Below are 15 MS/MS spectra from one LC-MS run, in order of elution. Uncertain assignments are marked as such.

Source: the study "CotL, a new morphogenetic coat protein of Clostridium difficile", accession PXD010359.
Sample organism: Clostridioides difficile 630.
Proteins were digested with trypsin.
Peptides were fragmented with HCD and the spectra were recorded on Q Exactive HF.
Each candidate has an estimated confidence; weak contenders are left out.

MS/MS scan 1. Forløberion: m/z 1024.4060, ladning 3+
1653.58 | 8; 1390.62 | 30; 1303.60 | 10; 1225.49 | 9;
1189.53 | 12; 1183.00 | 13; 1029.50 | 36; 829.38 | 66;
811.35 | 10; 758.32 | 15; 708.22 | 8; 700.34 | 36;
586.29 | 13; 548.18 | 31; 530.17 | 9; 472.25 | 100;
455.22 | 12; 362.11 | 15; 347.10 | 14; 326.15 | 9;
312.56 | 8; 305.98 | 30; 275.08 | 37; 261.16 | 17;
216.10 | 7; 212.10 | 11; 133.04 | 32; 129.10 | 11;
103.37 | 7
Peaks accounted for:
261.16 → y2 +NK
472.25 → y4 +PN
586.29 → y5 +N
700.34 → y6 +N
829.38 → y7 +E
1029.50 → y9 +SI
1189.53 → y10 +C[Carbamidomethyl]
1390.62 → y12 +SN
347.10 → b3 +ADC[Carbamidomethyl]
548.18 → b5 +NS
708.22 → b6 +C[Carbamidomethyl]
129.10 → y1-18
455.22 → y4-17
530.17 → b5-18
212.10 → NP internal
216.10 → SQ internal
275.08 → C[Carbamidomethyl]N internal
326.15 → NNP internal
133.04 → imm C(cam)
Best candidate: ADC[Carbamidomethyl]NSC[Carbamidomethyl]PSKGNC[Carbamidomethyl]NSQSNC[Carbamidomethyl]SIENNPNNK via the M+1 peak (55%); else ADC[Carbamidomethyl]NSC[Carbamidomethyl]PSKGNC[Carbamidomethyl]N[Deamidated]SQSNC[Carbamidomethyl]SIENNPNNK (15%); else ADC[Carbamidomethyl]NSC[Carbamidomethyl]PSKGN[Deamidated]C[Carbamidomethyl]NSQSNC[Carbamidomethyl]SIENNPNNK (15%)
The extra dalton could be deamidation or an isotope peak.
Protein match: Iron-sulfur cluster carrier protein (CD630_17300, Q186T9)
Organism: Clostridioides difficile

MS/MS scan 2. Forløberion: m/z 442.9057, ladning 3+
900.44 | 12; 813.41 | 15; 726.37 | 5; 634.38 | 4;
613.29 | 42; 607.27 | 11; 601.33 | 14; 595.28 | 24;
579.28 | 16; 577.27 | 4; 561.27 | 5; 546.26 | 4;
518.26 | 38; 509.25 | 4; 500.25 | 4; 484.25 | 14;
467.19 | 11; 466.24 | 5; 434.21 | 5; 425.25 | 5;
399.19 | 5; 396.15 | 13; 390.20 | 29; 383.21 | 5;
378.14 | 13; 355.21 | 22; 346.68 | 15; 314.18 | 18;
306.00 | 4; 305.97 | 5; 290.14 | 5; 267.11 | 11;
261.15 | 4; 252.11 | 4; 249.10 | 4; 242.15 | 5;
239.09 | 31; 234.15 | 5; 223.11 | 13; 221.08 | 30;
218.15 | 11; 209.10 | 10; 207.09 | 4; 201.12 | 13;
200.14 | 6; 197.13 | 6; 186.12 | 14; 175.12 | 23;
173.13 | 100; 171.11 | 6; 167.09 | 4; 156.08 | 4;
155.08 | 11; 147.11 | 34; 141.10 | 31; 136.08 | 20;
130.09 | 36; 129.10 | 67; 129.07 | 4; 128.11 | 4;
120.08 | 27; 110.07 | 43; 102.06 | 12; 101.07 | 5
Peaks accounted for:
147.11 → y1 +K
218.15 → y2 +A
355.21 → y3 +H
484.25 → y4 +E
613.29 → y5 +E
726.37 → y6 +L
813.41 → y7 +S
900.44 → y8 +S
186.12 → b1 +[Carbamidomethyl]-K
314.18 → b2 +Q
601.33 → b5 +ISS
129.10 → y1-18
130.09 → y1-17
200.14 → y2-18
201.12 → y2-17
466.24 → y4-18
595.28 → y5-18
378.14 → EEH-18 internal
396.15 → EEH internal
467.19 → EEHA internal
101.07 → imm Q
102.06 → imm E
110.07 → imm H
Best candidate: [Carbamidomethyl]-KQISSLEEHAK (70%); else K[Carbamidomethyl]QISSLEEHAK (20%)
Too few site-determining ions to place the modification firmly.
Protein match: Aspartate--tRNA ligase (aspS, Q183H4)
Organism: Clostridioides difficile

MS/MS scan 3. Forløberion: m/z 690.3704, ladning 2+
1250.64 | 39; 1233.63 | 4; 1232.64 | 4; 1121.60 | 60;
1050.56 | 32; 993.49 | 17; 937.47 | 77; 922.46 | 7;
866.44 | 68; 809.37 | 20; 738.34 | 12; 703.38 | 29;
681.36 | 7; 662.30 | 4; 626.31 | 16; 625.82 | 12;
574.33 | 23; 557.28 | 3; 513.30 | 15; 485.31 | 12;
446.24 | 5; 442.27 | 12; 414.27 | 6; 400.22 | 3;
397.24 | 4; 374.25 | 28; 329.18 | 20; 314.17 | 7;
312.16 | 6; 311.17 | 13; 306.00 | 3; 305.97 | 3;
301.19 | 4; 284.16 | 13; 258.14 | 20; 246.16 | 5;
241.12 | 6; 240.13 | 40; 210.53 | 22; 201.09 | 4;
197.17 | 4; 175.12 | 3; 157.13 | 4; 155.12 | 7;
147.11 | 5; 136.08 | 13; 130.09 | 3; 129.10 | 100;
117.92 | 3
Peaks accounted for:
147.11 → y1 +K
1050.56 → y9
1121.60 → y10 +A
1250.64 → y11 +E
625.82 → y11(2+)
258.14 → b2 +KE
329.18 → b3 +A
1232.64 → b11
129.10 → y1-18
130.09 → y1-17
240.13 → b2-18
241.12 → b2-17
311.17 → b3-18
312.16 → b3-17
301.19 → a3
681.36 → prec-17(2+)
1233.63 → b11 isotope
Best candidate: KEASKQEFLGNK via the M+1 peak (75%)

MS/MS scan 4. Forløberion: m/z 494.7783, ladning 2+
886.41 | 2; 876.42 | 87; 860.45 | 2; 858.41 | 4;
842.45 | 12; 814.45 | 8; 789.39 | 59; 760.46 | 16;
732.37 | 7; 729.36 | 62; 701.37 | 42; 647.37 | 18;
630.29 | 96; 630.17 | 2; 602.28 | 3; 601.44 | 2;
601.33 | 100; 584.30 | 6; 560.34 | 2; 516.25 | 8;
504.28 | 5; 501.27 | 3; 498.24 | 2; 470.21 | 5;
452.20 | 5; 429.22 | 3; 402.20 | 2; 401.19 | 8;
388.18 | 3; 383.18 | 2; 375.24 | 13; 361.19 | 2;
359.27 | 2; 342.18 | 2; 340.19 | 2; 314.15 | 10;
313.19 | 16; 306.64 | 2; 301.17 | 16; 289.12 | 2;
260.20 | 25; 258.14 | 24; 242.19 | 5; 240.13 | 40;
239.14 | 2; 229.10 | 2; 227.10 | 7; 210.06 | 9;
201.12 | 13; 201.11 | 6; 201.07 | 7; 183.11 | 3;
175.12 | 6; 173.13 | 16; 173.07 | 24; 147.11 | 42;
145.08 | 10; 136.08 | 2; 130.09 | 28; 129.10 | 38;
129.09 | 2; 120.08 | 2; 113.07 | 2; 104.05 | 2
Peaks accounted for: no ion series assigned
Best candidate: unidentified

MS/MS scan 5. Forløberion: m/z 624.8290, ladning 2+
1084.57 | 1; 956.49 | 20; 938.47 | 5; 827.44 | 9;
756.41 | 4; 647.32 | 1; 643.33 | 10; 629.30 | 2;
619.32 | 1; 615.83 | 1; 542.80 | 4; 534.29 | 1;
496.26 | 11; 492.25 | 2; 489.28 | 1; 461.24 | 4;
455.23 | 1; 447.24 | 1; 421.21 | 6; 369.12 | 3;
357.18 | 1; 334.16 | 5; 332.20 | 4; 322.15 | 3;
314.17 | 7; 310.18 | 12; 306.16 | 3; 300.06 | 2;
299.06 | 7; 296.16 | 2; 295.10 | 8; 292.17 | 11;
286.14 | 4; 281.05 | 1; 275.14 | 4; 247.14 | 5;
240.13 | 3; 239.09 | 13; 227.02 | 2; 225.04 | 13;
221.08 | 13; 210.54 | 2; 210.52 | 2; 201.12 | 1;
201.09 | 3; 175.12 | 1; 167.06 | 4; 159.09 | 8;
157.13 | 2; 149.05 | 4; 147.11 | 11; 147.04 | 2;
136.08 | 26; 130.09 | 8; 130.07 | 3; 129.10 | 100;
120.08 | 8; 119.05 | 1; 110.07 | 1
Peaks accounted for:
147.11 → y1 +K
310.18 → y2 +Y
496.26 → y3 +W
643.33 → y4 +F
756.41 → y5 +I
827.44 → y6 +A
956.49 → y7 +E
1084.57 → y8 +K
542.80 → y8(2+)
292.17 → b2 +YK
421.21 → b3 +E
492.25 → b4 +A
938.47 → b7 +IFW
129.10 → y1-18
130.09 → y1-17
534.29 → y8-17(2+)
275.14 → b2-17
201.09 → EA internal
296.16 → EAI-18 internal
306.16 → FW-28 internal
314.17 → EAI internal
332.20 → AIF internal
334.16 → FW internal
447.24 → IFW internal
461.24 → EAIF internal
120.08 → imm F
136.08 → imm Y
159.09 → imm W
Best candidate: YKEAIFWYK via the M+1 peak (99%)
Cleavages seen: 8 of 8
Protein match: Glycosyl transferase, family 2 (CD630_33500, Q180J5)
Organism: Clostridioides difficile

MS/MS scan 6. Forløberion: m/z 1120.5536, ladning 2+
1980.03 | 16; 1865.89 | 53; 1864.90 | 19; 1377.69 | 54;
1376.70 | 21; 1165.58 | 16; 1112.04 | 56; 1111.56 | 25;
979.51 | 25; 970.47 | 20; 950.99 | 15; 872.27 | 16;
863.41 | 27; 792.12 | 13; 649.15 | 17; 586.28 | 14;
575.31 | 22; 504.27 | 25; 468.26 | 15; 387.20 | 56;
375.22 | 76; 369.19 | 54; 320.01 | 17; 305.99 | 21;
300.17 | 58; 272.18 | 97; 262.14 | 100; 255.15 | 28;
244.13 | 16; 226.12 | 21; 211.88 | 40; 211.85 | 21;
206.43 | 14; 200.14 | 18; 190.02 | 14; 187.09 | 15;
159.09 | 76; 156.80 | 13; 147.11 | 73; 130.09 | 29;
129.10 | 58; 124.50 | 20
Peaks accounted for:
147.11 → y1 +K
262.14 → y2 +D
375.22 → y3 +I
504.27 → y4 +E
575.31 → y5 +A
863.41 → y8 +NSS
970.47 → y19(2+)
300.17 → b2 +WL
387.20 → b3 +S
1376.70 → b13
1864.90 → b18
129.10 → y1-18
130.09 → y1-17
244.13 → y2-18
369.19 → b3-18
468.26 → b4-18
272.18 → a2
159.09 → imm W
1865.89 → b18 isotope
Best candidate: WLSVAGTGDRGYINSSAEIDK via the M+1 peak (90%)
Cleavages seen: 8 of 20
Protein match: Peroxiredoxin (cotE, Q18BV5)
Organism: Clostridioides difficile

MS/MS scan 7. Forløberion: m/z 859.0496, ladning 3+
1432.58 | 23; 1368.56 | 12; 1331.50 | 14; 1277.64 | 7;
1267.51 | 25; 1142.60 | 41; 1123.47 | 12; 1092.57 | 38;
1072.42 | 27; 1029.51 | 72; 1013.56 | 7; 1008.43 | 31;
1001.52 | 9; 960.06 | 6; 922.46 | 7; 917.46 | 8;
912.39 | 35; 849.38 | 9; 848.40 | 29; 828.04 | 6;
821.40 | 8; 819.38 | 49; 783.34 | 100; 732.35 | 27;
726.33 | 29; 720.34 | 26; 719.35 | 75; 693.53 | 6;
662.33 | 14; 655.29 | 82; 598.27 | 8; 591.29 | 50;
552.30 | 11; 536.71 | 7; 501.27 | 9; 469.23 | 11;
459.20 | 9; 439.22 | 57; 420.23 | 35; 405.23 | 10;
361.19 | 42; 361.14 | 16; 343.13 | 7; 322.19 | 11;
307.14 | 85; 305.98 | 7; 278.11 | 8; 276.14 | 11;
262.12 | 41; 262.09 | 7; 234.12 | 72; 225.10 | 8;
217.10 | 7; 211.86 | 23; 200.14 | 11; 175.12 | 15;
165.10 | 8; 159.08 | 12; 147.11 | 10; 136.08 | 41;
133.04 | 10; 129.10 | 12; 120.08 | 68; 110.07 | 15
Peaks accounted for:
175.12 → y1 +R
322.19 → y2 +F
469.23 → y3 +M[Oxidation]
598.27 → y4 +E
655.29 → y5 +G
726.33 → y6 +A
783.34 → y7 +G
912.39 → y8 +E
1072.42 → y9 +C[Carbamidomethyl]
536.71 → y9(2+)
1331.50 → y12 +GSD
262.12 → b2 +NF
361.19 → b3 +V
732.35 → b6 +YAH
819.38 → b7 +S
1029.51 → b9 +PI
1142.60 → b10 +I
405.23 → y3-64
591.29 → y5-64
662.33 → y6-64
719.35 → y7-64
848.40 → y8-64
1008.43 → y9-64
1368.56 → y13-64
234.12 → a2
1001.52 → a9
159.08 → TG internal
225.10 → HS internal
459.20 → YAHS internal
110.07 → imm H
120.08 → imm F
133.04 → imm C(cam)
136.08 → imm Y
Best candidate: NFVYAHSPIITGSDC[Carbamidomethyl]EGAGEM[Oxidation]FR via the M+1 peak (99%)
Cleavages seen: 16 of 22
Protein match: Asparagine--tRNA ligase (asnC, Q185B5)
Organism: Clostridioides difficile

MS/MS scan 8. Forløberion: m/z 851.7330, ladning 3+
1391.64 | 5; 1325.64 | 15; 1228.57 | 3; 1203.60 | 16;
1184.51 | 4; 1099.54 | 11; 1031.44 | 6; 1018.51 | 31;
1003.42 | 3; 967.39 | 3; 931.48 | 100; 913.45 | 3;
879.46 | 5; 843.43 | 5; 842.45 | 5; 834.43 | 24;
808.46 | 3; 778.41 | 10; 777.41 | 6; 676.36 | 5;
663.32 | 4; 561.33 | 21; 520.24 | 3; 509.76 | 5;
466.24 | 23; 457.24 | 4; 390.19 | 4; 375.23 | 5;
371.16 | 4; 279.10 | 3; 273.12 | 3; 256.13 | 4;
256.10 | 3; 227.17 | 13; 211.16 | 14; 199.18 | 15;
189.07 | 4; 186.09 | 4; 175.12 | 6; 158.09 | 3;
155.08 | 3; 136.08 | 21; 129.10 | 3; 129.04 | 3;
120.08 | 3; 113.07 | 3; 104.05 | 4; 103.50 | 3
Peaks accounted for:
175.12 → y1 +R
375.23 → y3 +SL
561.33 → y5 +SV
676.36 → y6 +D
777.41 → y7 +T
834.43 → y8 +G
931.48 → y9 +P
466.24 → y9(2+)
1018.51 → y10 +S
509.76 → y10(2+)
1203.60 → y12 +GQ
227.17 → b2 +IL
1031.44 → b9
158.09 → y1-17
457.24 → y9-18(2+)
1184.51 → b11-17
199.18 → a2
155.08 → GP internal
186.09 → GQ internal
256.13 → PGT internal
371.16 → PGTD internal
104.05 → imm M
778.41 → y7 isotope
Best candidate: ILENSC[Carbamidomethyl]GPC[Carbamidomethyl]IGM[Oxidation]GQSPGTDSVSLR via the M+2 peak (90%)
Cleavages seen: 11 of 23
Protein match: Aconitate hydratase (Citrate hydro-lyase) (acnB, Q18A28)
Organism: Clostridioides difficile

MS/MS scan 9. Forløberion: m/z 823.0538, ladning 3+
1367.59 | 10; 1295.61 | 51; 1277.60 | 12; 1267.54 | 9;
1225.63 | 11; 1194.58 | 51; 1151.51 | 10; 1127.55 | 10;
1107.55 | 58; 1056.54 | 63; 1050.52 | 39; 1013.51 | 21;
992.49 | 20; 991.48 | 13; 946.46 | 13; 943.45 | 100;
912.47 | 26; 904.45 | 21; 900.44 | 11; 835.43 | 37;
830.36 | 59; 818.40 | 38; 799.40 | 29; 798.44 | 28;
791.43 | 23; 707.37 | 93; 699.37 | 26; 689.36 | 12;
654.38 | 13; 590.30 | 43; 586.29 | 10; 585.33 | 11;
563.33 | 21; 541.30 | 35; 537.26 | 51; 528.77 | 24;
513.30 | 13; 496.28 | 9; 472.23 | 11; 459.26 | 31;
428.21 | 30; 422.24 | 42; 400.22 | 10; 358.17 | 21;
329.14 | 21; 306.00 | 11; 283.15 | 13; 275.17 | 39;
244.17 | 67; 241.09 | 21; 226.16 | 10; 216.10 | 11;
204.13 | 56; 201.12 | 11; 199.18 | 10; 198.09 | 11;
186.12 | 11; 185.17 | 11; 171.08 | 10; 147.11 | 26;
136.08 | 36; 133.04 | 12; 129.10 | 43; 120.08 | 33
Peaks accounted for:
147.11 → y1 +K
244.17 → y2 +P
459.26 → y5 +GSA
590.30 → y6 +M
689.36 → y7 +V
904.45 → y9 +NT
991.48 → y10 +S
1151.51 → y11 +C[Carbamidomethyl]
1367.59 → y13 +TD
329.14 → b4
428.21 → b5 +V
541.30 → b6 +I
654.38 → b7 +L
129.10 → y1-18
226.16 → y2-18
400.22 → a5
513.30 → a6
133.04 → imm C(cam)
992.49 → y10 isotope
Best candidate: AGAEVILIGNC[Carbamidomethyl]TDC[Carbamidomethyl]SNTVMGSAPK via the M+2 peak (95%); else AGAEVILIGN[Deamidated]C[Carbamidomethyl]TDC[Carbamidomethyl]SNTVMGSAPK via the M+1 peak (5%)
The extra dalton could be deamidation or an isotope peak.
Cleavages seen: 13 of 23
Protein match: Electron transfer protein (prdC, Q17ZZ2)
Organism: Clostridioides difficile

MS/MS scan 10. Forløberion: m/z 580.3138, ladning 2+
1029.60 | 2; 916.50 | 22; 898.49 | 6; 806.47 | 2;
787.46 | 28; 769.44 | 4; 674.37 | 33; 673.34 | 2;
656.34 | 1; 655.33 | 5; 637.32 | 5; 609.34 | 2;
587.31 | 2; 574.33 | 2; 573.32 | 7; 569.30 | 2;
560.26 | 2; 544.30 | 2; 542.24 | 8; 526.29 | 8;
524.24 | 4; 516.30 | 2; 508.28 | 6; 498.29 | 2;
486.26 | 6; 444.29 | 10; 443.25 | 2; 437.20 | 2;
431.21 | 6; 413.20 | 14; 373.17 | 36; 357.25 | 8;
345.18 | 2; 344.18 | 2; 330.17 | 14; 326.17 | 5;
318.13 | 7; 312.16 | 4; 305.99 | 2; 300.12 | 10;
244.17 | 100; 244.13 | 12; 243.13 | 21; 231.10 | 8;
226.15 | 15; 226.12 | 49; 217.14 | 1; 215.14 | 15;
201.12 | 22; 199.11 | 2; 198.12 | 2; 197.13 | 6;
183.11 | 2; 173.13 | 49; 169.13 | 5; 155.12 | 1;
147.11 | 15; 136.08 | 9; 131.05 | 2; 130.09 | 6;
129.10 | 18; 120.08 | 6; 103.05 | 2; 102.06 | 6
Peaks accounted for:
147.11 → y1 +K
244.17 → y2 +P
357.25 → y3 +I
444.29 → y4 +S
573.32 → y5 +E
674.37 → y6 +T
787.46 → y7 +L
916.50 → y8 +E
131.05 → b1 +[Carbamyl]-S
244.13 → b2 +L
373.17 → b3 +E
486.26 → b4 +L
587.31 → b5 +T
129.10 → y1-18
130.09 → y1-17
226.15 → y2-18
769.44 → y7-18
898.49 → y8-18
226.12 → b2-18
569.30 → b5-18
103.05 → a1
345.18 → a3
173.13 → SI-28 internal
183.11 → SI-18 internal
197.13 → LT-18 internal
201.12 → SI internal
215.14 → LT internal
231.10 → TE internal
243.13 → LE internal
300.12 → TES-18 internal
312.16 → ESI-18 internal
318.13 → TES internal
326.17 → ELT-18 internal
330.17 → ESI internal
344.18 → ELT internal
431.21 → LTES internal
102.06 → imm E
Best candidate: [Carbamyl]-SLELTESIPK (90%)
Precursor mass error: -0.1 ppm
Cleavages seen: 9 of 9
Protein match: Elongation factor G (EF-G) (fusA1, Q18CA6)
Organism: Clostridioides difficile

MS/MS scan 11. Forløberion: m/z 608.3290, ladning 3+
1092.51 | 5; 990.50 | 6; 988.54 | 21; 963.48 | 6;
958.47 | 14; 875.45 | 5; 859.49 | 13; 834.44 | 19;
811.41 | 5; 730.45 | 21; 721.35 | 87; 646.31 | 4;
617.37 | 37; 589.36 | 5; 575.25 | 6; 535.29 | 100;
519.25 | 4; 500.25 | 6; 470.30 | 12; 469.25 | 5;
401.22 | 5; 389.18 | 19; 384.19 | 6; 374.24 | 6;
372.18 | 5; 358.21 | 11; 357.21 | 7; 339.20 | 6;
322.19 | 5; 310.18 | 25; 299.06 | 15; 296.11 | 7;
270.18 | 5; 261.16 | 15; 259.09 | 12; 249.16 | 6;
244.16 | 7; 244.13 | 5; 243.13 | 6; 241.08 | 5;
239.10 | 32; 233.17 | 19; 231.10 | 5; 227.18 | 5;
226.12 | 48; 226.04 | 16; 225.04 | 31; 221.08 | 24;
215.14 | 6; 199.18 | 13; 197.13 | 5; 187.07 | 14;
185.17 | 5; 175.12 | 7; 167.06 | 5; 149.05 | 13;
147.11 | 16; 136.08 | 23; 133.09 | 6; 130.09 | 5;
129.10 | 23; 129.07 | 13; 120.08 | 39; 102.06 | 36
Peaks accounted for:
147.11 → y1 +K
310.18 → y2 +Y
535.29 → y4 +PQ
721.35 → y6 +GE
834.44 → y7 +I
963.48 → y8 +E
1092.51 → y9 +E
244.13 → b2 +DK
357.21 → b3 +I
470.30 → b4 +L
617.37 → b5 +F
730.45 → b6 +I
859.49 → b7 +E
988.54 → b8 +E
129.10 → y1-18
130.09 → y1-17
646.31 → y5-18
226.12 → b2-18
339.20 → b3-18
187.07 → GE internal
199.18 → IL-28 internal
215.14 → IE-28 internal
227.18 → IL internal
231.10 → EE-28 internal
233.17 → LF-28 internal
241.08 → EE-18 internal
243.13 → IE internal
259.09 → EE internal
261.16 → LF internal
372.18 → IEE internal
374.24 → ILF internal
389.18 → PQY internal
519.25 → FIEE internal
102.06 → imm E
120.08 → imm F
136.08 → imm Y
Best candidate: DKILFIEEIGEPQYK via the M+1 peak (99%)
Cleavages seen: 11 of 14
Protein match: Muramoyltetrapeptide carboxypeptidase,S66 family (CD630_13990, Q18BR8)
Organism: Clostridioides difficile

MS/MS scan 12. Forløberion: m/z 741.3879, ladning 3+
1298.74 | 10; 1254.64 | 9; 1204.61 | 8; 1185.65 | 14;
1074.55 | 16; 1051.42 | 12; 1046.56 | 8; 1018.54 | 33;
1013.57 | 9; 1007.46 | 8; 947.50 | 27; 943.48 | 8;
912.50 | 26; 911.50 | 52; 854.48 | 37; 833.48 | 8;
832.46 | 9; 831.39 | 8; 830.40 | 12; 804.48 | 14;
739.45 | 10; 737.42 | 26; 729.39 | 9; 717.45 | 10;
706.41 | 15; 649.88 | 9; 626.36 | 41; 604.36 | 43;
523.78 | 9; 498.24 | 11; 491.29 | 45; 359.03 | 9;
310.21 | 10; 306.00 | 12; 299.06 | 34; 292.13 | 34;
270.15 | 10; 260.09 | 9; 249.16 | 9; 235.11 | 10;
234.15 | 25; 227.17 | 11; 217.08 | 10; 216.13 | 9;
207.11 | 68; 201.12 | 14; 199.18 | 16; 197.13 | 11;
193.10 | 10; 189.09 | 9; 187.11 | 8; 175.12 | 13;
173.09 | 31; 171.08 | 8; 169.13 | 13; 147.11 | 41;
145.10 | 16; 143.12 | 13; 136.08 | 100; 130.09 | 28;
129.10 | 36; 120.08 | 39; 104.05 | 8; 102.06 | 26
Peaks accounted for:
147.11 → y1 +K
234.15 → y2 +S
491.29 → y5 +GTV
604.36 → y6 +I
717.45 → y7 +I
947.50 → y9 +DD
1018.54 → y10 +A
249.16 → b4(2+)
626.36 → b5 +E
739.45 → b6 +I
854.48 → b7 +D
911.50 → b8 +G
1074.55 → b9 +Y
129.10 → y1-18
130.09 → y1-17
216.13 → y2-18
1046.56 → a9
187.11 → VS internal
199.18 → II-28 internal
201.12 → TV internal
227.17 → II internal
102.06 → imm E
136.08 → imm Y
Best candidate: INRLEIDGYEADDIIGTVSK via the M+1 peak (99%)
Cleavages seen: 13 of 19
Protein match: DNA polymerase I (polA, Q18AY7)
Organism: Clostridioides difficile

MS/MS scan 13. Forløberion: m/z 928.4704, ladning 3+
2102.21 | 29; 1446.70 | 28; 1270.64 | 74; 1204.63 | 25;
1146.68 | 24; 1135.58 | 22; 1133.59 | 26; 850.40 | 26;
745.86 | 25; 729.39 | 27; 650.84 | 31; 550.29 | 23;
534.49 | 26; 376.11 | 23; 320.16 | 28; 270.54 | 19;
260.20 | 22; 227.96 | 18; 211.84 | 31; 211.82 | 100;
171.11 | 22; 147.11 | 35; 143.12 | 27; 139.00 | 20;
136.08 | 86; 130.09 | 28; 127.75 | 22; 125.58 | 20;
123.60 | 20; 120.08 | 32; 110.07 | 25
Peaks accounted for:
147.11 → y1 +K
650.84 → y12(2+)
171.11 → b2 +AV
550.29 → b5 +LEH
850.40 → b8 +NAD
1133.59 → b11 +LGL
1204.63 → b12 +A
130.09 → y1-17
143.12 → a2
110.07 → imm H
136.08 → imm Y
Best candidate: AVLEHNADLGLAYDGDADRLIAVNEK via the M+1 peak (90%)
Cleavages seen: 7 of 25
Protein match: Phosphoglucosamine mutase (glmM, Q18CL0)
Organism: Clostridioides difficile

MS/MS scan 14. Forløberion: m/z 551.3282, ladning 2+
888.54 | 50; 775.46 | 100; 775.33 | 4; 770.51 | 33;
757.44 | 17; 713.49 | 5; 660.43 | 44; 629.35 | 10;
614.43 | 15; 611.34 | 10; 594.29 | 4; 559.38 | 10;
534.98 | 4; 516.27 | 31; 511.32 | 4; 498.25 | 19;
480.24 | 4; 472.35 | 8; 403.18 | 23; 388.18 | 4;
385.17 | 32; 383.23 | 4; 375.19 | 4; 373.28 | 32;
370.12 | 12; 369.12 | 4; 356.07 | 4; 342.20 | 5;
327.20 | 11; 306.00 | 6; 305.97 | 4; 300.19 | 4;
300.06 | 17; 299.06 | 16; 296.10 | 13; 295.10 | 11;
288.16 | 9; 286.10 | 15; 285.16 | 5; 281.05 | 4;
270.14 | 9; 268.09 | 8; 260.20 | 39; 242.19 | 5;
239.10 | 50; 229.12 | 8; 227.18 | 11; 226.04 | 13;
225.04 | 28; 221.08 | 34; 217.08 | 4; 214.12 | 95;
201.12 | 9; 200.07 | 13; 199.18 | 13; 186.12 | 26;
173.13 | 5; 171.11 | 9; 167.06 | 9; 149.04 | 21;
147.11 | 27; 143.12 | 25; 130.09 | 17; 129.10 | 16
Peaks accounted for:
147.11 → y1 +K
260.20 → y2 +L
373.28 → y3 +I
472.35 → y4 +V
559.38 → y5 +S
660.43 → y6 +T
775.46 → y7 +D
888.54 → y8 +L
214.12 → b2 +[Carbamyl]-GL
327.20 → b3 +L
129.10 → y1-18
130.09 → y1-17
242.19 → y2-18
186.12 → a2
199.18 → LL-28 internal
201.12 → LD-28 internal
217.08 → DT internal
227.18 → LL internal
229.12 → LD internal
270.14 → TSV-18 internal
288.16 → TSV internal
300.19 → SVI internal
342.20 → LLD internal
403.18 → DTSV internal
Best candidate: [Carbamyl]-GLLDTSVILK (85%)
Precursor mass error: -2.1 ppm
Cleavages seen: 8 of 9
Protein match: Phosphate butyryltransferase (Phosphotransbutyrylase) (ptb1, Q189Q9)
Organism: Clostridioides difficile

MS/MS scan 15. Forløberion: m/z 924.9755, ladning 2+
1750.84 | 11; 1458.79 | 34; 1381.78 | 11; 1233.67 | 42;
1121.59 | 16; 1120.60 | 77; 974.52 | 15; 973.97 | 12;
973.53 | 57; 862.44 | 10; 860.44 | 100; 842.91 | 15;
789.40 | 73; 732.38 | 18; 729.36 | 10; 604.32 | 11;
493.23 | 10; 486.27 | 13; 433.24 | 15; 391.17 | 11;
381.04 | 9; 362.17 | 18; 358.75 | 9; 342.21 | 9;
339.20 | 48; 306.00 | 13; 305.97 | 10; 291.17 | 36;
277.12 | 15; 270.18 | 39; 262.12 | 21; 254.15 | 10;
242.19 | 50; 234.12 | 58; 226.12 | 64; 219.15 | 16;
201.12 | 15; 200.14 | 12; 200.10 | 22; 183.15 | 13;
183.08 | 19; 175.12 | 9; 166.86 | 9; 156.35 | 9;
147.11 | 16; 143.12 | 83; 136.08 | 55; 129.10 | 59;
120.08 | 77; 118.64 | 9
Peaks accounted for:
175.12 → y1 +R
732.38 → y7
789.40 → y8 +G
860.44 → y9 +A
973.53 → y10 +I
1120.60 → y11 +F
1233.67 → y12 +L
1458.79 → y14 +PQ
262.12 → b2 +[Carbamidomethyl]-GF
391.17 → b3 +E
729.36 → b6 +PQL
234.12 → a2
226.12 → PQ internal
277.12 → FE internal
339.20 → PQL internal
486.27 → PQLF internal
120.08 → imm F
Best candidate: [Carbamidomethyl]-GFEPQLFIAGPAFNAGR (55%)